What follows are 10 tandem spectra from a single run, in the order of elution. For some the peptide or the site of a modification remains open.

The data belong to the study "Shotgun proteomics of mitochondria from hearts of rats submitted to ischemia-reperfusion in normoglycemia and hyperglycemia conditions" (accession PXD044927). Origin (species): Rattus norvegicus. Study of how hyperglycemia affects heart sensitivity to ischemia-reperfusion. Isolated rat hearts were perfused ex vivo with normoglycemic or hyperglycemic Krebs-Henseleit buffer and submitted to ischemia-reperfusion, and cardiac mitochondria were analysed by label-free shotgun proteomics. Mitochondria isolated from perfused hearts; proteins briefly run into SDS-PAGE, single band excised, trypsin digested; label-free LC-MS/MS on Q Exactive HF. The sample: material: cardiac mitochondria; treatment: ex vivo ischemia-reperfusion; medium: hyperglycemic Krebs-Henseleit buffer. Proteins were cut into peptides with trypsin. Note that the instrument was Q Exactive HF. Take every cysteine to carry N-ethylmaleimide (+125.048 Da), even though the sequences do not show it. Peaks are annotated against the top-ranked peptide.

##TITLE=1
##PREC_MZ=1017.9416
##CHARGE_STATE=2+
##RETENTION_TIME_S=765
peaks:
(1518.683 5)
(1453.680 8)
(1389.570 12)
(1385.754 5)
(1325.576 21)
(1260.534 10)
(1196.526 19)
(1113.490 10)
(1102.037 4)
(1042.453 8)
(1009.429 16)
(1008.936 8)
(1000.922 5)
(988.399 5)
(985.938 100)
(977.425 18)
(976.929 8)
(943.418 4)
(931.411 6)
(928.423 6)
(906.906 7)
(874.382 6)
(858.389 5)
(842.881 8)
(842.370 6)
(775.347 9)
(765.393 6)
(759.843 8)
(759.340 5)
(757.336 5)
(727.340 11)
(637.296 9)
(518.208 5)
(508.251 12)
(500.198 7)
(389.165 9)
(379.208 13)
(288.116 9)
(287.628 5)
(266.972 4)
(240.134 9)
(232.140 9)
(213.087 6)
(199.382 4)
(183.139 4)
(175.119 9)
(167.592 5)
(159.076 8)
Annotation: 175.119 (y1); 232.140 (y2); 379.208 (y3); 508.251 (y4); 637.296 (y5); 765.393 (y6); 928.423 (y7); 1042.453 (y8); 1113.490 (y9); 1260.534 (y10); 1389.570 (y11); 759.340 (y12(2+)); 874.382 (y14(2+)); 159.076 (b2); 288.116 (b3); 389.165 (b4); 518.208 (b5); 775.347 (b7); 1325.576 (y11-CH4SO); 1453.680 (y12-CH4SO); 727.340 (y12-CH4SO(2+)); 500.198 (b5-H2O); 757.336 (b7-H2O); 985.938 (precursor-CH4SO(2+)); 1008.936 (precursor-H2O(2+)); 1009.429 (precursor-NH3(2+)); 759.843 (y12(2+)+i)
Candidates: {"SAETEKEM[+15.9949]ANM[+31.9898]KEEFGR": "90%"}
Theoretical neutral mass: 2033.8670 Da
Matched intensity: 71%
Bond coverage: 15 of 16

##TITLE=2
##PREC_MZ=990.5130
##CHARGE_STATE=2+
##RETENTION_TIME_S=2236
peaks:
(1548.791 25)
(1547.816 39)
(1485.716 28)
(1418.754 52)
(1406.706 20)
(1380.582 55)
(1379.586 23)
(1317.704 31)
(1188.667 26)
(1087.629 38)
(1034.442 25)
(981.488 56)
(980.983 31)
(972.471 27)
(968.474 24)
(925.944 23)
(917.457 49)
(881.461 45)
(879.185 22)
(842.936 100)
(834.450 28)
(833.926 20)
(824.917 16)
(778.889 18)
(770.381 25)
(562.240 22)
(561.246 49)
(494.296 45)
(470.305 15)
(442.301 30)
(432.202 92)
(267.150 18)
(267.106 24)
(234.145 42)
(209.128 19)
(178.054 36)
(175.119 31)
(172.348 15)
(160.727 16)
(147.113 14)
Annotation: 147.113 (y1); 234.145 (y2); 494.296 (y4); 1087.629 (y9); 1188.667 (y10); 1317.704 (y11); 1418.754 (y12); 1547.816 (y13); 842.936 (y14(2+)); 432.202 (b3); 561.246 (b4); 1485.716 (b12); 833.926 (y14-H2O(2+)); 267.150 (a2); 980.983 (precursor-H2O(2+)); 981.488 (precursor-NH3(2+))
Candidates: {"FFHETETPRPKDFLSK isolated at M+1": "99%"}
Theoretical neutral mass: 1977.9949 Da
Matched intensity: 52%
Bond coverage: 9 of 15
Protein match: NADH dehydrogenase [ubiquinone] 1 alpha subcomplex subunit 6 (Ndufa6, D4A3V2)
Protein positions: 108-123

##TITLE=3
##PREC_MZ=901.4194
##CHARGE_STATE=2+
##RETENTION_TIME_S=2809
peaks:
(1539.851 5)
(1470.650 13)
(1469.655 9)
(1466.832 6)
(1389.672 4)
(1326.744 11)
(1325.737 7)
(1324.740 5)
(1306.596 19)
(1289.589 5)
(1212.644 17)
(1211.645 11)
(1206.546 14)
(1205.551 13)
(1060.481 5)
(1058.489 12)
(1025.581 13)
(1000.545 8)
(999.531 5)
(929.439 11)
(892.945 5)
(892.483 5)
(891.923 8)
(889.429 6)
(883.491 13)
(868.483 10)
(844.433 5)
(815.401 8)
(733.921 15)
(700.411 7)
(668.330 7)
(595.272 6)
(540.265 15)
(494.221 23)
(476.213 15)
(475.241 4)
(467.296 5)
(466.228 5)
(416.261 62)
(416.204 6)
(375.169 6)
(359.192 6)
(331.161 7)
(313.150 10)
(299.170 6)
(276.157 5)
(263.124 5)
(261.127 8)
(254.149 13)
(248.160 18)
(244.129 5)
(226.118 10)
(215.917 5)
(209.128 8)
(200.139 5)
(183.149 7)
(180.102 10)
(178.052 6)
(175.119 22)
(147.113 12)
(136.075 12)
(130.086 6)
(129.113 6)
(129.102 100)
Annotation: 147.113 (y1); 248.160 (y2); 540.265 (y4); 668.330 (y5); 815.401 (y6); 929.439 (y7); 1058.489 (y8); 1205.551 (y9); 1306.596 (y10); 1469.655 (y11); 331.161 (b3); 494.221 (b4); 595.272 (b5); 129.102 (y1-H2O); 130.086 (y1-NH3); 359.192 (y3-H2O); 1289.589 (y10-NH3); 313.150 (b3-H2O); 476.213 (b4-H2O); 466.228 (a4); 136.075 (immonium Y); 1206.546 (y9+i); 1470.650 (y11+i)
Candidates: {"SDKYTFENFQYETK isolated at M+2": "99%"}
Theoretical neutral mass: 1798.8050 Da
Matched intensity: 48%
Bond coverage: 10 of 13
Protein match: Myozenin 2 (Predicted), isoform CRA_a (Myoz2, A6HVI2)
Protein positions: 65-78

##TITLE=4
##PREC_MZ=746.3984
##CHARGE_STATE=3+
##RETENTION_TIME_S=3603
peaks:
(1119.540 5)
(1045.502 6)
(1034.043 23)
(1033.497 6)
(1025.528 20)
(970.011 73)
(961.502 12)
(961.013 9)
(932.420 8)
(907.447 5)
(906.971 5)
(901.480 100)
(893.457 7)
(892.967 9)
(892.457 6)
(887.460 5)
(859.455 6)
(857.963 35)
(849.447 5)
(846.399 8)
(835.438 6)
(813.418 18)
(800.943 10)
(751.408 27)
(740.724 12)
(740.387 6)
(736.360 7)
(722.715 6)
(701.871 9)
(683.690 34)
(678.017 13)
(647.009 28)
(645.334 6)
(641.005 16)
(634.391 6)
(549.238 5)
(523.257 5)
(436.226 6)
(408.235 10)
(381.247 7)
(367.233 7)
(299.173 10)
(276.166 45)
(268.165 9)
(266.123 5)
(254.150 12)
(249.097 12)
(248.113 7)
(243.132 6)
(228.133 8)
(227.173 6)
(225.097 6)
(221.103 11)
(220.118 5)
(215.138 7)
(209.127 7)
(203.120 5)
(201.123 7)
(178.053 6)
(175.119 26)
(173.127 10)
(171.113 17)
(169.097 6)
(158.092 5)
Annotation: 175.119 (y1); 276.166 (y2); 645.334 (y10(2+)); 701.871 (y11(2+)); 751.408 (y12(2+)); 800.943 (y13(2+)); 857.963 (y14(2+)); 901.480 (y15(2+)); 970.011 (y16(2+)); 647.009 (y16(3+)); 1034.043 (y17(2+)); 722.715 (y18(3+)); 171.113 (b2); 299.173 (b3); 436.226 (b4); 523.257 (b5); 835.438 (b8); 158.092 (y1-NH3); 932.420 (y7-NH3); 1045.502 (y8-NH3); 849.447 (y14-NH3(2+)); 892.967 (y15-NH3(2+)); 961.013 (y16-H2O(2+)); 961.502 (y16-NH3(2+)); 1025.528 (y17-NH3(2+)); 408.235 (a4); 740.387 (precursor-H2O(3+)); 740.724 (precursor-NH3(3+)); 225.097 (internal-HS); 227.173 (internal-LI); 228.133 (internal-VQ); 266.123 (internal-QH)
Candidates: {"AVQHSNVVINLIGREW[+15.9949]ETR": "70%", "something else": "30%"}

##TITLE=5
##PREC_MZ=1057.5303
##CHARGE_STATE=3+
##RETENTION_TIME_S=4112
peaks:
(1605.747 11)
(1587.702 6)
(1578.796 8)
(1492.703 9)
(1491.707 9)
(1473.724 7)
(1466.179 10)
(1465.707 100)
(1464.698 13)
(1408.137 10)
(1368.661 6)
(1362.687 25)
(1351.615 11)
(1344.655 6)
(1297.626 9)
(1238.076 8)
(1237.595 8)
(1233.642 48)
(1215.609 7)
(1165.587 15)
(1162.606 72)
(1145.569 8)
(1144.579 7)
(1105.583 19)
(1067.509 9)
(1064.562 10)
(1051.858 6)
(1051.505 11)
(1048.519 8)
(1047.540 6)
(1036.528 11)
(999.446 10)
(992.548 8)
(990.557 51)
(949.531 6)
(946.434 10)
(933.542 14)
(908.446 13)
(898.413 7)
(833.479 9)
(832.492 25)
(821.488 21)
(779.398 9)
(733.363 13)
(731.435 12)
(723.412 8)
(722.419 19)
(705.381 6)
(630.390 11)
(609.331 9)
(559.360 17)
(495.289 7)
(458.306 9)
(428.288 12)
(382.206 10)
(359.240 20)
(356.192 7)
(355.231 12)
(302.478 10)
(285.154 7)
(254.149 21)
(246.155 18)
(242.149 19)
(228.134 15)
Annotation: 246.155 (y2); 779.398 (y6); 908.446 (y7); 1036.528 (y8); 1165.587 (y9); 1144.579 (y18(2+)); 1237.595 (y20(2+)); 1351.615 (y21(2+)); 1408.137 (y22(2+)); 1464.698 (y23(2+)); 242.149 (b2); 355.231 (b3); 946.434 (b15(2+)); 1067.509 (b17(2+)); 1051.505 (precursor-NH3(3+))
Candidates: {"LQLLCGEHRLESEEELEKELYQEAR isolated at M+1": "90%"}
Theoretical neutral mass: 3168.5397 Da
Matched intensity: 19%
Bond coverage: 11 of 24

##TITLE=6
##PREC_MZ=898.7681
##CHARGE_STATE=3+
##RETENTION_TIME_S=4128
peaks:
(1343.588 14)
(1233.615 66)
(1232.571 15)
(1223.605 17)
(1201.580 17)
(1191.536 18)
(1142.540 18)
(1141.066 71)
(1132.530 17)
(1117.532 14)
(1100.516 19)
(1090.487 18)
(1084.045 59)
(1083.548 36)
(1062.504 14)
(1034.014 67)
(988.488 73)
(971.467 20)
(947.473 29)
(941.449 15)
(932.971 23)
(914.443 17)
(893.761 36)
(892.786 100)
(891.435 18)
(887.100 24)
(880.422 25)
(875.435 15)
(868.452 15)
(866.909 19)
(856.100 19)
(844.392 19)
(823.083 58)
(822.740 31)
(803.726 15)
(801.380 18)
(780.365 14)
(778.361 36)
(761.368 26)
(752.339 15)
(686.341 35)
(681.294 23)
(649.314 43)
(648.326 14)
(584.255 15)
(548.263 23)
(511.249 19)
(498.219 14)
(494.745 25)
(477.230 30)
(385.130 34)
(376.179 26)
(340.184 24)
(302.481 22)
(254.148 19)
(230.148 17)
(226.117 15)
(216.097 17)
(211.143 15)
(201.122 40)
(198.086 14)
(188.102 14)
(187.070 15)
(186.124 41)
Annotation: 376.179 (y3); 477.230 (y4); 548.263 (y5); 649.314 (y6); 778.361 (y7); 891.435 (y8); 988.488 (y9); 494.745 (y9(2+)); 1117.532 (y10); 1232.571 (y11); 681.294 (y12(2+)); 216.097 (b2); 1223.605 (b23(2+)); 971.467 (y9-NH3); 1100.516 (y10-NH3); 1343.588 (y12-H2O); 198.086 (b2-H2O); 385.130 (b4-NH3); 498.219 (b5-NH3); 941.449 (b9-NH3); 1201.580 (b12-H2O); 780.365 (b15-NH3(2+)); 844.392 (b16-H2O(2+)); 188.102 (a2); 340.184 (internal-EPL)
Candidates: {"QSEGLSDKLGFGLEDEPLETATKDN isolated at M+1": "99%"}
Theoretical neutral mass: 2692.2715 Da
Matched intensity: 34%
Bond coverage: 12 of 24
Protein match: Erlin-2 (Erlin2, B5DEH2)
Protein positions: 315-339

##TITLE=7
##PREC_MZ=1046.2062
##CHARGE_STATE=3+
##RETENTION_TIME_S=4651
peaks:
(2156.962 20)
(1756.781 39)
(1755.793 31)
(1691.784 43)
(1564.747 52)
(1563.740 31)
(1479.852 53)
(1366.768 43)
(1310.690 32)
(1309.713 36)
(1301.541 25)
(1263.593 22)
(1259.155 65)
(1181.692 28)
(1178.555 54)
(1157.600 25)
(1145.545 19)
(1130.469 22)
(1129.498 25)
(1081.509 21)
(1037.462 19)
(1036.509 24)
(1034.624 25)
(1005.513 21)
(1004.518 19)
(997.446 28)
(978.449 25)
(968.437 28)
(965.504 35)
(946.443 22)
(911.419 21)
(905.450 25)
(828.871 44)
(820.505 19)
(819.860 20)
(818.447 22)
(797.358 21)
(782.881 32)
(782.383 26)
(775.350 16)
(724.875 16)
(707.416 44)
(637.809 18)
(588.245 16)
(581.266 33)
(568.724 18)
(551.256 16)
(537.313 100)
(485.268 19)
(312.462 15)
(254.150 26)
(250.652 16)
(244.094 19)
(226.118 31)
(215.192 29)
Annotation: 537.313 (y5); 707.416 (y7); 820.505 (y8); 1034.624 (y10); 1181.692 (y11); 1366.768 (y13); 1479.852 (y14); 1129.498 (b9); 1301.541 (b11); 828.871 (b14(2+)); 819.860 (b14-H2O(2+))
Candidates: {"VCQGEREMAGDNKLLGQFTLIGIPPAPR isolated at M+1": "75%", "VCQGEREMAGDN[+0.9840]KLLGQFTLIGIPPAPR": "10%", "VCQ[+0.9840]GEREMAGDNKLLGQFTLIGIPPAPR": "5%"}
Deamidation and a 13C precursor both add about 1 Da.
Protein match: Stress-70 protein, mitochondrial (Hspa9, P48721)
Protein positions: 486-513

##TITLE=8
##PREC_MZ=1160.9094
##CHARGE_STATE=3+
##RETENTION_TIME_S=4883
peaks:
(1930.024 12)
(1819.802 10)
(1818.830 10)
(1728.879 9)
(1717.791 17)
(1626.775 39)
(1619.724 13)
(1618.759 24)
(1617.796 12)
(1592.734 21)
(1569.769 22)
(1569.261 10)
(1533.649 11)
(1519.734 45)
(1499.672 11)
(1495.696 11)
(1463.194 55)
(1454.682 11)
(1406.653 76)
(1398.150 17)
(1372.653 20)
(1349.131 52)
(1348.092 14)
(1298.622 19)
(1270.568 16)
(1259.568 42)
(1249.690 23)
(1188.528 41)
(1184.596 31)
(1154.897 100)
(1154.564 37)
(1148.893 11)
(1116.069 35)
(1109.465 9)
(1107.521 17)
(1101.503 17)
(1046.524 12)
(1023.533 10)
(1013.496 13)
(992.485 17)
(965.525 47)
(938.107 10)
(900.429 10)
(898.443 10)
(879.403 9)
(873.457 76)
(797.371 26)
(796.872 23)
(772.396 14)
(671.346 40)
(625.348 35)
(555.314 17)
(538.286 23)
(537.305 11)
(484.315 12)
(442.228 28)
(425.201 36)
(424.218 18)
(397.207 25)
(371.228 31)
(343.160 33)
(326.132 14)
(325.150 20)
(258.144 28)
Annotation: 1249.690 (y10); 625.348 (y10(2+)); 873.457 (y15(2+)); 1930.024 (y17); 965.525 (y17(2+)); 1116.069 (y20(2+)); 1184.596 (y21(2+)); 1298.622 (y22(2+)); 1349.131 (y23(2+)); 1406.653 (y24(2+)); 1463.194 (y25(2+)); 1519.734 (y26(2+)); 1569.261 (y27(2+)); 1046.524 (y27(3+)); 1626.775 (y28(2+)); 343.160 (b3); 442.228 (b4); 555.314 (b5); 1728.879 (y15-NH3); 1398.150 (y24-NH3(2+)); 1454.682 (y25-NH3(2+)); 1617.796 (y28-H2O(2+)); 325.150 (b3-H2O); 326.132 (b3-NH3); 424.218 (b4-H2O); 425.201 (b4-NH3); 537.305 (b5-H2O); 538.286 (b5-NH3); 1533.649 (b13-NH3); 1717.791 (b15-NH3); 1107.521 (b20-NH3(2+)); 1154.564 (precursor-H2O(3+)); 1154.897 (precursor-NH3(3+)); 397.207 (internal-DALP); 1569.769 (y27(2+)+i)
Candidates: {"QVDVLIDTCHGEDALPNGLDVTFEVTELRR isolated at M+1": "90%"}
Theoretical neutral mass: 3478.7038 Da
Matched intensity: 67%
Bond coverage: 12 of 29
Protein match: Sorting and assembly machinery component 50 homolog (Samm50, Q6AXV4)
Protein positions: 98-127

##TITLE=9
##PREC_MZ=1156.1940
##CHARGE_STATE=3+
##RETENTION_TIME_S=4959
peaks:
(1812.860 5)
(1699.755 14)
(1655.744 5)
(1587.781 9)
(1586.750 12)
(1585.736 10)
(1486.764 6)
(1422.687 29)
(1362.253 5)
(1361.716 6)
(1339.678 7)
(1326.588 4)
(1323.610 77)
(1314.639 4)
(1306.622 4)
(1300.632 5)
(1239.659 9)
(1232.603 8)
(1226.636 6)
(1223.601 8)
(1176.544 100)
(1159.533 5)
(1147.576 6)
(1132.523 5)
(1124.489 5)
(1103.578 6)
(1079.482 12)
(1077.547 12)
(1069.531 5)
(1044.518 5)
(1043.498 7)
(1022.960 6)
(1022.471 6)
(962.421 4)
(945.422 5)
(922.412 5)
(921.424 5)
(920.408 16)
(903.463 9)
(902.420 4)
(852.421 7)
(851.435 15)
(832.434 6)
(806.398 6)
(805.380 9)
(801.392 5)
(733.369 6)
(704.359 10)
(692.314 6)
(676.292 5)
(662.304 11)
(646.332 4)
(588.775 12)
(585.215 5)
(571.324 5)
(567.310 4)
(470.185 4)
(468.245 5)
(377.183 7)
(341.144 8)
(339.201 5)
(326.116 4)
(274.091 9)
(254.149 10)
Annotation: 704.359 (y7); 851.435 (y8); 1079.482 (y9); 1176.544 (y10); 588.775 (y10(2+)); 1323.610 (y11); 662.304 (y11(2+)); 1422.687 (y12); 1585.736 (y13); 1699.755 (y14); 1812.860 (y15); 805.380 (b7); 920.408 (b8); 1132.523 (b10); 1022.471 (b17(2+)); 1159.533 (y10-NH3); 902.420 (b8-H2O); 326.116 (internal-PC); 341.144 (internal-PDQ); 377.183 (internal-NYV); 470.185 (internal-PDQE); 1586.750 (y13+i)
Candidates: {"IMKEM[+15.9949]GVDPDQETYINYVFPCFGSVQSAR isolated at M+1": "35%", "IM[+15.9949]KEMGVDPDQETYINYVFPCFGSVQSAR isolated at M+1": "25%", "IM[+15.9949]KEMGVDPDQ[+0.9840]ETYINYVFPCFGSVQSAR": "25%"}
Protein match: Leucine-rich PPR motif-containing protein, mitochondrial (Lrpprc, Q5SGE0)
Protein positions: 463-491

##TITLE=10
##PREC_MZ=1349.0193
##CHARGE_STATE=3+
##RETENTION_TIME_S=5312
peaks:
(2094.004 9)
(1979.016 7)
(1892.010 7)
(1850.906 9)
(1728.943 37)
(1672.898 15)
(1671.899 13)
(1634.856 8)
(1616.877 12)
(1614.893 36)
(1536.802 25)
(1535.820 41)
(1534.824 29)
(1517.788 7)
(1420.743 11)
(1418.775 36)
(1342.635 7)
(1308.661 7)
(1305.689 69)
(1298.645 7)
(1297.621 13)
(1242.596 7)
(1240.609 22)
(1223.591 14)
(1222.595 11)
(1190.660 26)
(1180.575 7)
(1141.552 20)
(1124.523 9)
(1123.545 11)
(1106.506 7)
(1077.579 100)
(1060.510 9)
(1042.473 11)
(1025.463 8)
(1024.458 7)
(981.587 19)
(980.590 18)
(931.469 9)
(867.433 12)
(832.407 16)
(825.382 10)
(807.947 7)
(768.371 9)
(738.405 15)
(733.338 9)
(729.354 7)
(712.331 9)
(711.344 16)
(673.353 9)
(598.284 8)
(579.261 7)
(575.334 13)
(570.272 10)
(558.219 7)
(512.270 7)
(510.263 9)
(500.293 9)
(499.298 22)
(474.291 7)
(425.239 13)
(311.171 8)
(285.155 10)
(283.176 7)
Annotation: 474.291 (y4); 575.334 (y5); 738.405 (y6); 867.433 (y7); 1077.579 (y9); 1190.660 (y10); 1305.689 (y11); 1418.775 (y12); 1614.893 (y14); 807.947 (y14(2+)); 1671.899 (y15); 1728.943 (y16); 1892.010 (y17); 1979.016 (y18); 285.155 (b3); 729.354 (b8); 1042.473 (b11); 1141.552 (b12); 1240.609 (b13); 1297.621 (b14); 510.263 (b6-H2O); 598.284 (b7-NH3); 711.344 (b8-H2O); 712.331 (b8-NH3); 1024.458 (b11-H2O); 1025.463 (b11-NH3); 1123.545 (b12-H2O); 1124.523 (b12-NH3); 1222.595 (b13-H2O); 1223.591 (b13-NH3); 311.171 (internal-GGPV); 425.239 (internal-PVID); 512.270 (internal-PSEVV); 558.219 (internal-TCID); 733.338 (internal-PLEYTE); 1672.898 (y15+i)
Candidates: {"NAVGSVSNPSEVVGPITCIDSYGGPVIDLPLEYTEVVK isolated at M+2": "99%"}
Theoretical neutral mass: 4042.0133 Da
Matched intensity: 64%
Bond coverage: 19 of 37
Protein match: Titin (Ttn, A0A8I5ZUN3)
Protein positions: 27171-27208